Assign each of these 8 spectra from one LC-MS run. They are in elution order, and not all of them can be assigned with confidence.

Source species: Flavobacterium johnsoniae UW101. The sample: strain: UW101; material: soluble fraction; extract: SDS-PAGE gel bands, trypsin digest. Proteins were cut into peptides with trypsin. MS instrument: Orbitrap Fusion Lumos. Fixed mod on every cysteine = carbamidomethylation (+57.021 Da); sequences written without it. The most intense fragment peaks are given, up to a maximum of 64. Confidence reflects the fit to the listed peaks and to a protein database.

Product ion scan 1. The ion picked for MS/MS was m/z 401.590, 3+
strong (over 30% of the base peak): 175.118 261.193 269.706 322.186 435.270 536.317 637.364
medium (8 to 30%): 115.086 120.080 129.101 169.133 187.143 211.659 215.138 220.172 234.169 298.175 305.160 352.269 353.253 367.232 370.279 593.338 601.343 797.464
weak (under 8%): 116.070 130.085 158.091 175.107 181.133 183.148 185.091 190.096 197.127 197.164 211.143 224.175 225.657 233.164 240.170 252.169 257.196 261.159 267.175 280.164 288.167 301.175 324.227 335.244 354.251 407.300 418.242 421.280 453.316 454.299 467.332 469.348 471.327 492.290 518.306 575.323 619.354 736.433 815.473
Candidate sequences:
  KKLPVTTLFR 99%
Formula: C57H99N15O13
Protein's organism: Flavobacterium johnsoniae
Peak labels: 637.364 [y5], 536.317 [y4], 435.270 [y3], 322.186 [y2], 175.118 [y1], 305.160 [y2-17], 129.101 [b2^2], 169.133 [PV-28 internal], 187.143 [TL-28 internal], 353.253 [b3-17], 298.175 [PVT internal], 370.279 [b3], 120.080 [immonium F], 352.269 [b3-18], 234.169 [b4^2], 215.138 [TL internal], 418.242 [y3-17], 158.091 [y1-17], 815.473 [y7-18], 619.354 [y5-18], 736.433 [y6], 211.143 [LP internal], 225.657 [b4-17^2], 233.164 [LF-28 internal], 183.148 [LP-28 internal], 467.332 [b4], 240.170 [b2-17], 197.127 [PV internal], 261.159 [LF internal], 518.306 [y4-18], 280.164 [PVT-18 internal], 257.196 [b2]

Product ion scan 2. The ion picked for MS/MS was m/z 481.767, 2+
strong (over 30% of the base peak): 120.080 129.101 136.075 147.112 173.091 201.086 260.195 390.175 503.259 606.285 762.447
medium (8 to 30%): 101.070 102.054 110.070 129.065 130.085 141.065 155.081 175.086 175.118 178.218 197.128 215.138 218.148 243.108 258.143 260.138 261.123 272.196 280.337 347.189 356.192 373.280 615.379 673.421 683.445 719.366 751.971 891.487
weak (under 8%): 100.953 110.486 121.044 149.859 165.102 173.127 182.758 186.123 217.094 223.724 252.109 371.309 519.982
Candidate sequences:
  AEFNQLLK 99%
Formula: C44H71N11O13
Protein's organism: Flavobacterium johnsoniae
Peak labels: 173.091 [a2], 762.447 [y6], 120.080 [immonium F], 201.086 [b2], 129.101 [y1-18], 147.112 [y1], 390.175 [FNQ internal], 260.195 [y2], 503.259 [FNQL internal], 130.085 [y1-17], 102.054 [immonium E], 615.379 [y5], 243.108 [NQ internal], 891.487 [y7], 373.280 [y3], 101.070 [immonium Q], 356.192 [NQL internal]

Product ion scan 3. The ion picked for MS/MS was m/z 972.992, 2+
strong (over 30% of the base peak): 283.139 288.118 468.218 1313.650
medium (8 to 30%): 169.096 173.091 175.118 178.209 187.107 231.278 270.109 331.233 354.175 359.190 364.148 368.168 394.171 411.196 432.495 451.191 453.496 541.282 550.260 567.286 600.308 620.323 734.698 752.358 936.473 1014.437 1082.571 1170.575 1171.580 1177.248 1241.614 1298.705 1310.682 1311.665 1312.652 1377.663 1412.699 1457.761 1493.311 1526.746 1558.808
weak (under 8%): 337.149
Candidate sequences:
  TADVTFDIDEEHKLAIK 90%
Formula: C86H137N21O30
Protein's organism: Flavobacterium johnsoniae
Peak labels: 288.118 [b3], 1082.571 [y9], 1310.682 [y11], 1457.761 [y12], 331.233 [y3], 364.148 [TFD internal], 173.091 [b2], 1558.808 [y13], 270.109 [b3-18]

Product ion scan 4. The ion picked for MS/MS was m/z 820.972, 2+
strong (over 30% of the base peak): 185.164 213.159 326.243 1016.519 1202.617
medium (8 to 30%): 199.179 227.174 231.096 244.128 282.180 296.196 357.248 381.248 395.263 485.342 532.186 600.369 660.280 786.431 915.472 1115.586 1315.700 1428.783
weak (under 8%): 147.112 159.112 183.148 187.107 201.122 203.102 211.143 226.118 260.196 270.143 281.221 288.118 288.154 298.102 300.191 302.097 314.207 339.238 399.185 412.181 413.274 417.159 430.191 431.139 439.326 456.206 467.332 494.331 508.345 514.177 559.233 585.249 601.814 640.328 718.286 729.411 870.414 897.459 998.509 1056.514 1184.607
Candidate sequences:
  IVIISVTEGEDKPLK 99%
Formula: C74H129N17O24
Protein's organism: Flavobacterium johnsoniae
Peak labels: 213.159 [b2], 1202.617 [y11], 185.164 [a2], 1016.519 [y9], 326.243 [b3], 357.248 [y3], 485.342 [y4], 1315.700 [y12], 786.431 [y7], 199.179 [II-28 internal], 1115.586 [y10], 915.472 [y8], 1428.783 [y13], 296.196 [IIS-18 internal], 244.128 [DK internal], 282.180 [ISV-18 internal], 227.174 [II internal], 600.369 [y5], 231.096 [TE internal], 314.207 [IIS internal], 147.112 [y1], 417.159 [TEGE internal], 339.238 [y3-18], 201.122 [IS internal], 467.332 [y4-18], 1184.607 [y11-18], 430.191 [GEDK internal], 159.112 [SV-28 internal], 260.196 [y2], 183.148 [PL-28 internal], 431.139 [EGED internal], 300.191 [ISV internal], 211.143 [PL internal], 413.274 [VIIS internal], 302.097 [GED internal], 288.118 [TEG internal], 601.814 [y11^2], 270.143 [SVT-18 internal], 508.345 [b5-18], 998.509 [y9-18], 897.459 [y8-18], 187.107 [SV internal], 729.411 [y6], 203.102 [TE-28 internal], 439.326 [b4], 288.154 [SVT internal]

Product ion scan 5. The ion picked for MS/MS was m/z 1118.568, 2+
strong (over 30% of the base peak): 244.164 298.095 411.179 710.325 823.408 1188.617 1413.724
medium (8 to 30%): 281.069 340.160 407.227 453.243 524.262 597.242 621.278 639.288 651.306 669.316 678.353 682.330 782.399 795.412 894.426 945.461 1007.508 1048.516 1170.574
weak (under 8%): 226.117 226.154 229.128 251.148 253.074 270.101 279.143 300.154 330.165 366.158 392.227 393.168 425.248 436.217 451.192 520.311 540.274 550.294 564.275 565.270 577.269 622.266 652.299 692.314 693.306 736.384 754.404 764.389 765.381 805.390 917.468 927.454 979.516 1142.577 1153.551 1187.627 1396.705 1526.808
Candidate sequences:
  CHILDALPQPGGQLSELYPK 99%
Formula: C100H158N26O30S
Protein's organism: Flavobacterium johnsoniae
Peak labels: 298.095 [b2], 411.179 [b3], 710.325 [b6], 1413.724 [y13], 1188.617 [y11], 823.408 [b7], 244.164 [y2], 639.288 [b5], 340.160 [QPGG internal], 682.330 [a6], 453.243 [PGGQL internal], 524.262 [b4], 795.412 [a7], 1048.516 [b9], 621.278 [b5-18], 407.227 [y3], 226.117 [PQ internal], 565.270 [PQPGGQ internal], 692.314 [b6-18], 736.384 [y6], 226.154 [y2-18], 270.101 [a2], 540.274 [PGGQLS internal], 805.390 [b7-18], 1526.808 [y14], 393.168 [b3-18], 330.165 [LSE internal], 520.311 [y4], 300.154 [LDA internal], 251.148 [HI internal], 1396.705 [y13-17]

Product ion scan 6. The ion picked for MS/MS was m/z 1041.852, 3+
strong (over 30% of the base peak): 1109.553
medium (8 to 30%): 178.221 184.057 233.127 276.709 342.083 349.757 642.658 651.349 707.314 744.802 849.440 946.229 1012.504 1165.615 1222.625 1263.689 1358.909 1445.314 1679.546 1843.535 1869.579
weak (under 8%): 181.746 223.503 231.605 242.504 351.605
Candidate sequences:
  GSFDVYDKNTTNAILYVLPYSTSGLTQR 60%
  anything else 40%
Peak labels: 1109.553 [y10], 1222.625 [y11], 849.440 [y8], 1012.504 [y9], 707.314 [b13^2]

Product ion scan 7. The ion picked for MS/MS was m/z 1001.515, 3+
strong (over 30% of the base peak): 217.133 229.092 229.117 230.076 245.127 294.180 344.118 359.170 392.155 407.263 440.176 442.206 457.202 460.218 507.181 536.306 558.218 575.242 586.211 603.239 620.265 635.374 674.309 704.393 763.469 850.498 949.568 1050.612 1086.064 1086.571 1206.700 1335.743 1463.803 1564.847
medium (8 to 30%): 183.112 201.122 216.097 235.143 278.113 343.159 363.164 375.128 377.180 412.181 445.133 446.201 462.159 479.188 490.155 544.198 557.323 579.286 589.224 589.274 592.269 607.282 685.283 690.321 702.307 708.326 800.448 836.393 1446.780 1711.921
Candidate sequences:
  LDNNYVLPFNTFTQEGVTVSKVELFK 99%
Formula: C139H212N32O42
Protein's organism: Flavobacterium johnsoniae
Peak labels: 359.170 [PFN internal], 1050.612 [y9], 850.498 [y7], 245.127 [PF internal], 1206.700 [y11], 460.218 [PFNT internal], 1564.847 [y14], 392.155 [NNY internal], 217.133 [PF-28 internal], 1086.571 [y19^2 isotope], 507.181 [DNNY internal], 294.180 [y2], 229.092 [NN internal], 1335.743 [y12], 536.306 [y4], 620.265 [b5], 229.117 [b2], 603.239 [b5-17], 407.263 [y3], 635.374 [y5], 440.176 [b4-17], 457.202 [b4], 763.469 [y6], 344.118 [DNN internal], 949.568 [y8], 1463.803 [y13], 1086.064 [y19^2], 230.076 [DN internal], 592.269 [a5], 377.180 [NYV internal], 1446.780 [y13-17], 702.307 [b6-17], 1711.921 [y15], 607.282 [PFNTF internal], 278.113 [NY internal], 201.122 [a2], 343.159 [b3], 363.164 [FNT internal], 216.097 [NT internal]

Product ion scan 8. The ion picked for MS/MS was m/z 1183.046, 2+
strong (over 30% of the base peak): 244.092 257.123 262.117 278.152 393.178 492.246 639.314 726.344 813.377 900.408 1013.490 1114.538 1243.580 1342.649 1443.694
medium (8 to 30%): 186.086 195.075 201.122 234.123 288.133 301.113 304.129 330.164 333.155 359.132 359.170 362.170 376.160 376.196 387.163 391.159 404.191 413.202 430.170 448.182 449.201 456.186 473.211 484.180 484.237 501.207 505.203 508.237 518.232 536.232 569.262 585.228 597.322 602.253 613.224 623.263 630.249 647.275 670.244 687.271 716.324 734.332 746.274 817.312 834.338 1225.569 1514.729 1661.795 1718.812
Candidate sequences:
  AANFNEGFATVETISSSFVDMK 99%
Formula: C104H157N25O36S
Protein's organism: Flavobacterium johnsoniae
Peak labels: 900.408 [y8], 278.152 [y2], 393.178 [y3], 257.123 [b3], 1114.538 [y10], 1243.580 [y11], 813.377 [y7], 1443.694 [y13], 262.117 [NF internal], 639.314 [y5], 726.344 [y6], 492.246 [y4], 1013.490 [y9], 1342.649 [y12], 244.092 [NE internal], 1514.729 [y14], 234.123 [NF-28 internal], 404.191 [b4], 391.159 [FNE internal], 376.196 [a4], 647.275 [b6], 501.207 [b5-17], 687.271 [b7-17], 630.249 [b6-17], 186.086 [AN internal], 834.338 [b8-17], 301.113 [NEG internal], 449.201 [SFVD internal], 448.182 [FNEG internal], 362.170 [FVD internal], 1718.812 [y16], 518.232 [b5], 330.164 [TVE internal], 376.160 [NFN internal], 1661.795 [y15], 201.122 [TV internal], 1225.569 [y11-18], 505.203 [NFNE internal], 387.163 [b4-17], 333.155 [ANF internal]